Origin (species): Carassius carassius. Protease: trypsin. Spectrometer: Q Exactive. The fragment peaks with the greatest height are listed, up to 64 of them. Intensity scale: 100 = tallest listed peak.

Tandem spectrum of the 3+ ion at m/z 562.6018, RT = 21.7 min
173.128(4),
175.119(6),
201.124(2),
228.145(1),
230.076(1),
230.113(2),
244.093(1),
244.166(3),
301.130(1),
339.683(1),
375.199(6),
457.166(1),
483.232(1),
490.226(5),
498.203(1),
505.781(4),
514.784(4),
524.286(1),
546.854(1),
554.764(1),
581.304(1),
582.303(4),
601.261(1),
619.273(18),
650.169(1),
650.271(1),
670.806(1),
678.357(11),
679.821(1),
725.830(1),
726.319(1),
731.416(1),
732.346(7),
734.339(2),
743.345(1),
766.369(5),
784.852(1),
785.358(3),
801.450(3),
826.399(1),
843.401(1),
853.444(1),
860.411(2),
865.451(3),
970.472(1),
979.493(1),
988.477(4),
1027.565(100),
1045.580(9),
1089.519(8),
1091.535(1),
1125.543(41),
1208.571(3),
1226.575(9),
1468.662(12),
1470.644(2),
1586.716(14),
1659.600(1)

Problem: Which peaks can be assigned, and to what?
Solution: a(2)+ (173.128); y(1)+ (175.119); b(2)+ (201.124); y(5)-H2O++ (301.130); y(3)+ (375.199); y(4)+ (490.226); y(5)-H2O+ (601.261); y(5)+ (619.273); y(11)-NH3++ (670.806); y(6)+ (732.346); y(12)-H2O++ (734.339); y(12)++ (743.345); y(13)-H2O++ (784.852); y(13)-NH3++ (785.358); b(7)+ (826.399); precursor++ (843.401); y(7)+ (860.411); y(8)-H2O+ (970.472); y(8)+ (988.477); y(9)+ (1089.519); y(10)-H2O+ (1208.571); y(10)+ (1226.575); y(12)-NH3+ (1468.662); y(13)+ (1586.716)

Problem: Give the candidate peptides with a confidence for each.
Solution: VTQMHTQQIEDAER [99%]

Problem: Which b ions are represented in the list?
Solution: b2 and b7.

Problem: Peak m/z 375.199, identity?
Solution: m/z 375.199 = y(3)+; the last 3 residues (AER), charge 1+.